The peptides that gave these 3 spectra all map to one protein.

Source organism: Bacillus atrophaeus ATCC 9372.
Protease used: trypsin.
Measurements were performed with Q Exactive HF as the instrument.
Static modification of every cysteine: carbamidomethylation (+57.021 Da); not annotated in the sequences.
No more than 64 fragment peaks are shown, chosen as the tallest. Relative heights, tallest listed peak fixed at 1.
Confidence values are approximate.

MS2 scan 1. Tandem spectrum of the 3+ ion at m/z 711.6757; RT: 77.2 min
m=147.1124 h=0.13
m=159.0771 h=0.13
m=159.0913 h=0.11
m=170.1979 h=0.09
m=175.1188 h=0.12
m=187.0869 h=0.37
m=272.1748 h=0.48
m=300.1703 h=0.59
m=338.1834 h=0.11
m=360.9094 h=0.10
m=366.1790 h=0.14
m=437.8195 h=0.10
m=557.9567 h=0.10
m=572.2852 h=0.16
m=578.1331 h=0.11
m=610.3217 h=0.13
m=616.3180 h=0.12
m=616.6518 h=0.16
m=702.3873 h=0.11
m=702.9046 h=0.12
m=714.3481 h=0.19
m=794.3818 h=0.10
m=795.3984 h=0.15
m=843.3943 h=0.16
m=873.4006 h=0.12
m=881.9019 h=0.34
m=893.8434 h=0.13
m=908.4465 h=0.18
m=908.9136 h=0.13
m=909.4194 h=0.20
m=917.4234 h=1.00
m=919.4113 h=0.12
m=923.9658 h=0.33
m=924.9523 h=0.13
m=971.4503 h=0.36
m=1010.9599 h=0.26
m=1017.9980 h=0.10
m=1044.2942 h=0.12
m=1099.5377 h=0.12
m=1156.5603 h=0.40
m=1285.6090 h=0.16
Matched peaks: 175.1188 -> y1 | 338.1834 -> y2 | 572.2852 -> y4 | 714.3481 -> y6 | 843.3943 -> y7 | 971.4503 -> y8 | 1099.5377 -> y9 | 1156.5603 -> y10 | 1285.6090 -> y11 | 881.9019 -> y16++ | 917.4234 -> y17++ | 300.1703 -> b2 | 873.4006 -> y16-NH3++ | 908.9136 -> y17-NH3++ | 272.1748 -> a2 | 159.0771 -> internal GT | 159.0913 -> immonium W | 909.4194 -> y17-NH3++ M+1
Match: LWAGTTSMEGKQEAASFYR [very strong]

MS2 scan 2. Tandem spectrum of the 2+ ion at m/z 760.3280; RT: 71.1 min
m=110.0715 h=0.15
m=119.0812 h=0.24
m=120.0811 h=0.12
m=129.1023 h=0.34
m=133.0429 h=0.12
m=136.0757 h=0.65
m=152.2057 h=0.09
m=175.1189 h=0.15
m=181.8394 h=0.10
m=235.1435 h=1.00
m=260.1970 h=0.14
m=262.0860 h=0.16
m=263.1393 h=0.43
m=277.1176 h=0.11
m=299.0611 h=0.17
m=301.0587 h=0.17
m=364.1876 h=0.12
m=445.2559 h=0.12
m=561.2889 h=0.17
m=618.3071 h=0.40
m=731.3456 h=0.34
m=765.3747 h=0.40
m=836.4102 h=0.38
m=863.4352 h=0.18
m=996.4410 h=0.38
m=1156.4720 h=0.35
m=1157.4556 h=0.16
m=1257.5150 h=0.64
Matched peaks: 260.1970 -> y2 | 561.2889 -> y5 | 618.3071 -> y6 | 765.3747 -> y7 | 836.4102 -> y8 | 996.4410 -> y9 | 1156.4720 -> y10 | 1257.5150 -> y11 | 263.1393 -> b2 | 364.1876 -> b3 | 129.1023 -> y1-H2O | 235.1435 -> a2 | 262.0860 -> internal TC | 120.0811 -> immonium F | 133.0429 -> immonium C(cam) | 136.0757 -> immonium Y
Match: YVTCCAFGGEDLK [very strong]

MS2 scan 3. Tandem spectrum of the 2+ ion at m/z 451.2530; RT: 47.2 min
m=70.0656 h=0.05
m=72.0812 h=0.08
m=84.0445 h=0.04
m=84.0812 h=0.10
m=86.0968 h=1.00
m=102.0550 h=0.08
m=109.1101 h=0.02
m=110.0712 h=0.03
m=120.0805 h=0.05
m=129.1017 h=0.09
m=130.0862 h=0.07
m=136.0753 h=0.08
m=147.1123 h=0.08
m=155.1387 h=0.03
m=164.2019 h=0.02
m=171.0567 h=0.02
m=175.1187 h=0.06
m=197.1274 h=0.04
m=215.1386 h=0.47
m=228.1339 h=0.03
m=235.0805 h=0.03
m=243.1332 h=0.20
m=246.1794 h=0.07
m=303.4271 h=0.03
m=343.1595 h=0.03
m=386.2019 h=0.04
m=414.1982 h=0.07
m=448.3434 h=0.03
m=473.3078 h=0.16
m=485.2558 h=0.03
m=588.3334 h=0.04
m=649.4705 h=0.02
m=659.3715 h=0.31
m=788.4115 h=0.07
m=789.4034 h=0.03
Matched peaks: 147.1123 -> y1 | 246.1794 -> y2 | 473.3078 -> y5 | 588.3334 -> y6 | 659.3715 -> y7 | 788.4115 -> y8 | 243.1332 -> b2 | 129.1017 -> y1-H2O | 130.0862 -> y1-NH3 | 215.1386 -> a2 | 228.1339 -> internal GGL | 343.1595 -> internal DGGL | 72.0812 -> immonium V | 84.0445 -> immonium E-H2O | 84.0812 -> immonium K-NH3 | 86.0968 -> immonium L/I | 102.0550 -> immonium E
Match: LEADGGLVK [very strong]

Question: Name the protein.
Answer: SMP-30/Gluconolactonase/LRE-like region domain-containing protein (BATR1942_14525, A0ABM5M1B8).

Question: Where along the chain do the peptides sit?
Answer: LWAGTTSMEGKQEAASFYR (110-128), LEADGGLVK (129-137), YVTCCAFGGEDLK (236-248).

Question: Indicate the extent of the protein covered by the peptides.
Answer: In residues: 41 of 292, or 14%.